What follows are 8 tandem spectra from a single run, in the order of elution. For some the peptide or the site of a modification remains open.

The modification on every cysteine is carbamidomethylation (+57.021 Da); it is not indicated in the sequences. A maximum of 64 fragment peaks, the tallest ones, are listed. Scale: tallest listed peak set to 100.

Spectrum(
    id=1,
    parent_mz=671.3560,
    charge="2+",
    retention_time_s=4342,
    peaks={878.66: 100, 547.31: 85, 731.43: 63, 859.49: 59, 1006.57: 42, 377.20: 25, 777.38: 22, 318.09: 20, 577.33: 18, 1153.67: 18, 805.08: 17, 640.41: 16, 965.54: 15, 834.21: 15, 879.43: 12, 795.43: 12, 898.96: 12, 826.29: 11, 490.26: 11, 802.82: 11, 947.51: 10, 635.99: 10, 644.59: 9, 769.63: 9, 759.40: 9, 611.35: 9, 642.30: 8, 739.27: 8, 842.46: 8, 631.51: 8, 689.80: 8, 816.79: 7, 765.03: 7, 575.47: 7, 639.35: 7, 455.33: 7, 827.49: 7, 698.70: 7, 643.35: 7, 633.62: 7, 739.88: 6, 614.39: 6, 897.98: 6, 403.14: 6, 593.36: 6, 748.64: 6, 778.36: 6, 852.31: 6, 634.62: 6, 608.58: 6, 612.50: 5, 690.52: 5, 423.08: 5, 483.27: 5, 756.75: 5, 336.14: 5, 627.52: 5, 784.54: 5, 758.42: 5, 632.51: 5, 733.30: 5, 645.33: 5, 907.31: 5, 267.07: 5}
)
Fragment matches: 377.20 y(3) +TT[Formyl]K; 490.26 y(4) +I; 547.31 y(5) +G; 731.43 y(7) +AL; 859.49 y(8) +Q; 1006.57 y(9) +F; 1153.67 y(10) +F; 577.33 y(10)^2+; 336.14 b(3) +TSF; 483.27 b(4) +F; 611.35 b(5) +Q; 795.43 b(7) +AL; 852.31 b(8) +G; 965.54 b(9) +I; 642.30 y(6)-H2O; 842.46 y(8)-NH3; 318.09 b(3)-H2O; 593.36 b(5)-H2O; 777.38 b(7)-H2O; 947.51 b(9)-H2O; 455.33 a(4)
Leading candidate: TSFFQALGITT[Formyl]K - weak; else TSFFQALGIT[Formyl]TK - weak
Observed mass: 1340.697 Da

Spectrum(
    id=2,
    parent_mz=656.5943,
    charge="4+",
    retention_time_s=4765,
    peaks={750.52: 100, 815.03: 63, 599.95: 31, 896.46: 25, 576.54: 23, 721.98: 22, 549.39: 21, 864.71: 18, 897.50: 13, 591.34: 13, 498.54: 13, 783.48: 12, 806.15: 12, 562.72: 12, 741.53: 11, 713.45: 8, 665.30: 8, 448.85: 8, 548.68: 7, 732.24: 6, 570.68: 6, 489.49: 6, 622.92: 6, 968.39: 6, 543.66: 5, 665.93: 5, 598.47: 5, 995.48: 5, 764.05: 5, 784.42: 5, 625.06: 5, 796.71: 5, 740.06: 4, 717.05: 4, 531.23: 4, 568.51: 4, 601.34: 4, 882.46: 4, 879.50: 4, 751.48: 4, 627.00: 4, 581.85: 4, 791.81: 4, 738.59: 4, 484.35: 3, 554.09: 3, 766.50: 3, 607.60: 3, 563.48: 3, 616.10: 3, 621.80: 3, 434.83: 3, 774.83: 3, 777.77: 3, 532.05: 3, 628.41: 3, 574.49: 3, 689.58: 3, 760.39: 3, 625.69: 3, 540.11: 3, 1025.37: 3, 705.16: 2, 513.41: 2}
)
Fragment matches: 576.54 y(5); 689.58 y(6) +I; 760.39 y(7) +A; 549.39 y(10)^2+ +TVH; 599.95 y(11)^2+ +T; 665.30 y(12)^2+ +M; 721.98 y(13)^2+ +L; 750.52 y(14)^2+ +G; 815.03 y(15)^2+ +E; 864.71 y(16)^2+ +V; 783.48 b(7); 896.46 b(8) +I; 995.48 b(9) +V; 498.54 b(9)^2+; 562.72 b(10)^2+ +E; 591.34 b(11)^2+ +G; 741.53 y(14)-H2O^2+; 784.42 b(7) M+1
Leading candidate: VIHDNFGIVEGLMTTVHAIT[Formyl]ATQK - very weak; else VIHDNFGIVEGLMTTVHAITAT[Formyl]QK - very weak; else VIHDNFGIVEGLMTT[Formyl]VHAITATQK - very weak
Observed mass: 2622.348 Da

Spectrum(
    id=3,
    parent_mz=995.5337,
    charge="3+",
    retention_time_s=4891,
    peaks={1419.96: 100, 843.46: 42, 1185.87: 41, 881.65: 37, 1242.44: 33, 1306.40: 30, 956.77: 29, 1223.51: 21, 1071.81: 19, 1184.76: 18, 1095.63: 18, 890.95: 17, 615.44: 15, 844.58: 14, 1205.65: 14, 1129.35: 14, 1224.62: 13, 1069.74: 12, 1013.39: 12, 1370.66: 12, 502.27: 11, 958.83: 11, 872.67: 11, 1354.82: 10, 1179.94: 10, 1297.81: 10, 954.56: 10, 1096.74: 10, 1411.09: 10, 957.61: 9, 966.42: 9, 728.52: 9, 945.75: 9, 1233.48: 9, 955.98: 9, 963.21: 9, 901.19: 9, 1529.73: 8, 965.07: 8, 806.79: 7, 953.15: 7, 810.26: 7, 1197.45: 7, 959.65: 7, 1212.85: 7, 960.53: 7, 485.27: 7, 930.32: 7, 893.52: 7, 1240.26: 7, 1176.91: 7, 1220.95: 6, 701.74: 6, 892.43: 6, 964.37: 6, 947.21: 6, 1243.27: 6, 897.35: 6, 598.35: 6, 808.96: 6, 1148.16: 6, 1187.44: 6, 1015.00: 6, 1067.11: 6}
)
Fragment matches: 502.27 y(4); 615.44 y(5) +L; 728.52 y(6) +I; 843.46 y(7) +D; 956.77 y(8) +L; 1069.74 y(9) +L; 1184.76 y(10) +D; 1297.81 y(11) +L; 1354.82 y(12) +G; 890.95 y(16)^2+; 954.56 y(17)^2+ +Q; 1212.85 y(22)^2+; 1205.65 b(12); 1529.73 b(15) +PVQ; 901.19 b(18)^2+ +TGL; 958.83 b(19)^2+ +D; 1015.00 b(20)^2+ +L; 1071.81 b(21)^2+ +L; 1129.35 b(22)^2+ +D; 1185.87 b(23)^2+ +I; 1242.44 b(24)^2+ +L; 1306.40 b(25)^2+ +Q; 1370.66 b(26)^2+ +Q; 1419.96 b(27)^2+ +V; 485.27 y(4)-NH3; 598.35 y(5)-NH3; 881.65 y(16)-H2O^2+; 945.75 y(17)-H2O^2+; 957.61 y(8) M+1
Leading candidate: AHVT[Dehydrated]LGCAADVQPVQTGLDLLDILQQVK - weak; else AHVTLGCAAD[Dehydrated]VQPVQTGLDLLDILQQVK - very weak; else AHVTLGCAADVQPVQT[Dehydrated]GLDLLDILQQVK - very weak
Observed mass: 2983.579 Da

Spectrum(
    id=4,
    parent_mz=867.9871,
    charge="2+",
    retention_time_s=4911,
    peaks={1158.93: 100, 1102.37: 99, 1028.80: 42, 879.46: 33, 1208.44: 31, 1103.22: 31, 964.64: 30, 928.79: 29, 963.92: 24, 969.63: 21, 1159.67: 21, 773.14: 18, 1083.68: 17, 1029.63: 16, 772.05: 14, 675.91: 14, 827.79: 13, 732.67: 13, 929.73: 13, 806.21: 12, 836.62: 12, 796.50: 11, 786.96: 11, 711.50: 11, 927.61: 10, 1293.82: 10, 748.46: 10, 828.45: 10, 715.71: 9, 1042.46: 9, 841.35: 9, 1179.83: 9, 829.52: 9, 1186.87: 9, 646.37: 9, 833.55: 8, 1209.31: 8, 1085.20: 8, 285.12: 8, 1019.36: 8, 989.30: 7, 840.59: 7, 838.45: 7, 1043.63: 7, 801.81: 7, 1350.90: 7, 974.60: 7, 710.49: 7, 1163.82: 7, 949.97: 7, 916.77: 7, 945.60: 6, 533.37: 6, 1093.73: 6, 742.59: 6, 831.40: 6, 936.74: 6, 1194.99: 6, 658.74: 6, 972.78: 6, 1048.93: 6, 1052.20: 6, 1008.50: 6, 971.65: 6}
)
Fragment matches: 533.37 y(5); 646.37 y(6) +L; 969.63 y(9) +IPL; 1083.68 y(10) +N; 1293.82 y(12) +PL; 1350.90 y(13) +G; 675.91 y(13)^2+; 732.67 y(14)^2+ +L; 879.46 b(9); 742.59 y(7)-NH3; 838.45 y(8)-H2O; 748.46 b(8)-H2O
Leading candidate: [Formyl]-EGGLGPLNIPLLADVTK - very weak
Observed mass: 1733.960 Da

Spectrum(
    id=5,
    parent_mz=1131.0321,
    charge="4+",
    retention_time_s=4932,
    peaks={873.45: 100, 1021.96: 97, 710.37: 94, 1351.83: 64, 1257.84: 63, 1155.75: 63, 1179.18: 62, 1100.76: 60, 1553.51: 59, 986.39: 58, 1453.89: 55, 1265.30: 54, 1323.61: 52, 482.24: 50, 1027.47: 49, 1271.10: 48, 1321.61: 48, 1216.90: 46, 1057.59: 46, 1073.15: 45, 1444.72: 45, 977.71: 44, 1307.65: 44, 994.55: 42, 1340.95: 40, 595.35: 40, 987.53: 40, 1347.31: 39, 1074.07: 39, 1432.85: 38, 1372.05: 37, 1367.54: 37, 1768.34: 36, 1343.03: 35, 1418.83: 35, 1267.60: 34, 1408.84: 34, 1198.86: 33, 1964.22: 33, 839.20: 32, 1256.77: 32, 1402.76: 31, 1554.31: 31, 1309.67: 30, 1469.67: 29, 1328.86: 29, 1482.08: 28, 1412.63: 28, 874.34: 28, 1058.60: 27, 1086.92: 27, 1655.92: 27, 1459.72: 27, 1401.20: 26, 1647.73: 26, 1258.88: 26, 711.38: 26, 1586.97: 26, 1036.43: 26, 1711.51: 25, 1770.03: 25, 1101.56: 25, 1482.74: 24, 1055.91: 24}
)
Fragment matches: 482.24 y(3) +CFR; 595.35 y(4) +I; 710.37 y(5) +D; 873.45 y(6) +Y; 986.39 y(7) +L; 1057.59 y(8) +A; 1307.65 y(33)^3+; 1027.47 b(19)^2+; 1321.61 b(24)^2+; 1372.05 b(25)^2+ +T; 1453.89 b(26)^2+ +Y; 1768.34 b(32)^2+; 1964.22 b(35)^2+ +LYD; 1459.72 b(14)-H2O; 1340.95 y(22)^2+ or y(34)^3+; 711.38 y(5) M+1; 874.34 y(6) M+1; 987.53 y(7) M+1; 1058.60 y(8) M+1
Leading candidate: VSDTVVEPYN[Deamidated]ATLSVHQLVENTDETYSIDNEALYDICFR - very weak; else VSDTVVEPYNATLSVHQLVEN[Deamidated]TDETYSIDNEALYDICFR - very weak; else VSDTVVEPYNATLSVHQLVENTDETYSIDNEALYDICFR at M+1 - very weak; else VSDTVVEPYNATLSVHQ[Deamidated]LVENTDETYSIDNEALYDICFR - very weak
Observed mass: 4520.099 Da

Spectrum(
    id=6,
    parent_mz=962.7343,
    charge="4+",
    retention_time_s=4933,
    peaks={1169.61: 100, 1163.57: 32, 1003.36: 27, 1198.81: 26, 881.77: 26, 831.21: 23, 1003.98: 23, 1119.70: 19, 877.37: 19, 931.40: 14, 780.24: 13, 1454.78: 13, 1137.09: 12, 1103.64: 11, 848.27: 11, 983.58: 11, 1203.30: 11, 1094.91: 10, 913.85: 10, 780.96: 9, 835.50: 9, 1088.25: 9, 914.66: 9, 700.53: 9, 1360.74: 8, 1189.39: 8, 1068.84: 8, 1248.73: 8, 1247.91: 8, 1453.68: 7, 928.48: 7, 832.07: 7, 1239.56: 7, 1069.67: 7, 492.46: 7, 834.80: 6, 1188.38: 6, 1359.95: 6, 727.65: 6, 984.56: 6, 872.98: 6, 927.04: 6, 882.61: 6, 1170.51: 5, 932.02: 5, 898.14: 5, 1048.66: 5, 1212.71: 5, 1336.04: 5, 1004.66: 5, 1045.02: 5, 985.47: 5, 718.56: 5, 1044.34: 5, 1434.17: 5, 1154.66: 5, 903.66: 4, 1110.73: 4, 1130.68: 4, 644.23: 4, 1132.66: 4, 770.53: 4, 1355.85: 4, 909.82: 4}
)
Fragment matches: 983.58 y(9); 492.46 y(9)^2+; 1130.68 y(10) +F; 700.53 y(12)^2+ +LR; 831.21 y(14)^2+ +TC; 881.77 y(15)^2+ +T; 1003.36 y(18)^2+ +SGV; 1068.84 y(19)^2+ +M; 1154.66 y(21)^2+ +AT; 1247.91 y(23)^2+ +VS; 877.37 b(8); 1453.68 b(13); 1094.91 b(21)^2+; 1359.95 b(25)^2+; 913.85 b(17)-H2O^2+ or b(17)-NH3^2+; 984.56 y(9) M+1
Leading candidate: [Formyl]-LTTPTYGDLNHLVSATMSGVTTCLRFPGQLNADLR - very weak; else LT[Formyl]TPTYGDLNHLVSATMSGVTTCLRFPGQLNADLR - very weak; else LTT[Formyl]PTYGDLNHLVSATMSGVTTCLRFPGQLNADLR - very weak; else LTTPT[Formyl]YGDLNHLVSATMSGVTTCLRFPGQLNADLR - very weak
Observed mass: 3846.908 Da

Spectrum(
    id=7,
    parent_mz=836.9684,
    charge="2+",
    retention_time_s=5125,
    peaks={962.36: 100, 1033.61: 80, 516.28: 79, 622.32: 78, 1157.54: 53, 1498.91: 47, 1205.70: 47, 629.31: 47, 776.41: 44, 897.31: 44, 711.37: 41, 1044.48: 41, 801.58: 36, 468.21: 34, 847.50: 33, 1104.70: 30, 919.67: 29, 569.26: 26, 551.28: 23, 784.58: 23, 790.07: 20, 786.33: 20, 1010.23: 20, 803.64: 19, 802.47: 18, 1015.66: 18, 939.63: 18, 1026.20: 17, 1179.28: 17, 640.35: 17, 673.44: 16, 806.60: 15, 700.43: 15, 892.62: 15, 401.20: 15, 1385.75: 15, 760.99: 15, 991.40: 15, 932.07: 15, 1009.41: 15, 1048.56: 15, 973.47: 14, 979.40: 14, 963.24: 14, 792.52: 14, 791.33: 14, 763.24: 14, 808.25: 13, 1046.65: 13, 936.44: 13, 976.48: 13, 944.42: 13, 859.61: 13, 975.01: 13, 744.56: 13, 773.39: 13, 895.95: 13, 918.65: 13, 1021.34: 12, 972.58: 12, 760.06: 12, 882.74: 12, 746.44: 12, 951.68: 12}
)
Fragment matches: 401.20 y(3) +LIR; 516.28 y(4) +D; 629.31 y(5) +L; 776.41 y(6) +F; 847.50 y(7) +A; 962.36 y(8) +D; 1033.61 y(9) +A; 1104.70 y(10) +A; 1205.70 y(11) +T; 468.21 b(4); 569.26 b(5) +T; 640.35 b(6) +A; 711.37 b(7) +A; 897.31 b(9) +DA; 1044.48 b(10) +F; 1157.54 b(11) +L; 1385.75 b(13) +DL; 1498.91 b(14) +I; 551.28 b(5)-H2O; 622.32 b(6)-H2O; 963.24 y(8) M+1
Leading candidate: [Formyl]-IVQVTAADAFLDLIR - strong
Modified residues: formylation on the N-terminus | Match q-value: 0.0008 | Observed mass: 1671.922 Da

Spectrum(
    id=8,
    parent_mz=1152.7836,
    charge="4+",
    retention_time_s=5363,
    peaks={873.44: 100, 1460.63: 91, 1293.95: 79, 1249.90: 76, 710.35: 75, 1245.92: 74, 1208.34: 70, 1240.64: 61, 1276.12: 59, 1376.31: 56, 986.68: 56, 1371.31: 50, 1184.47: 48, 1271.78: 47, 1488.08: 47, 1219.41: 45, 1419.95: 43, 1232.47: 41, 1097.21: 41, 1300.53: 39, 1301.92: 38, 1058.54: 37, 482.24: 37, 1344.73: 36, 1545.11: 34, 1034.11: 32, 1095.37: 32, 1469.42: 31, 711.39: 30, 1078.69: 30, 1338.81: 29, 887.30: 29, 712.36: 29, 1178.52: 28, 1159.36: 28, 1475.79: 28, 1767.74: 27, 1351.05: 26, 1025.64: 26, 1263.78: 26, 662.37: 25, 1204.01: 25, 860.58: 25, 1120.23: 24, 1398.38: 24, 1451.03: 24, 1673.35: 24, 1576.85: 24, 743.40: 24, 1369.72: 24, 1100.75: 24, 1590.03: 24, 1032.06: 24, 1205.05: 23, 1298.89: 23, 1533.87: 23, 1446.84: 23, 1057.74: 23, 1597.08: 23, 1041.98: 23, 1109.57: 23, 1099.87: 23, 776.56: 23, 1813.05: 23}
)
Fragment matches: 482.24 y(3) +CFR; 710.35 y(5) +DI; 873.44 y(6) +Y; 986.68 y(7) +L; 1057.74 y(8) +A; 1041.98 y(16)^2+; 1099.87 y(17)^2+ +D; 1271.78 y(20)^2+ +ENT; 1293.95 y(32)^3+; 1590.03 b(15); 1034.11 b(19)^2+; 1263.78 b(23)^2+; 1460.63 b(26)^2+ +ETY; 1597.08 b(28)^2+ +CI; 1369.72 b(25)-H2O^2+ or y(34)^3+; 711.39 y(5) M+1
Leading candidate: VSDTVVEPYNATLSIHQLVENTDETYCIDN[Deamidated]EALYDICFR - very weak; else VSDTVVEPYNATLSIHQLVEN[Deamidated]TDETYCIDNEALYDICFR - very weak; else VSDTVVEPYNATLSIHQLVENTDETYCIDNEALYDICFR at M+1 - very weak
Observed mass: 4607.105 Da

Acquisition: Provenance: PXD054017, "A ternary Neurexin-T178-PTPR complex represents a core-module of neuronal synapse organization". The study covers Mus musculus and Rattus norvegicus. Experimental condition: material: brain membrane fraction; treatment: affinity purification with anti-GBRG2; method: Orbitrap Elite, CID top10. Digest: trypsin. Fragment masses are of low resolution, good to about 0.5 m/z.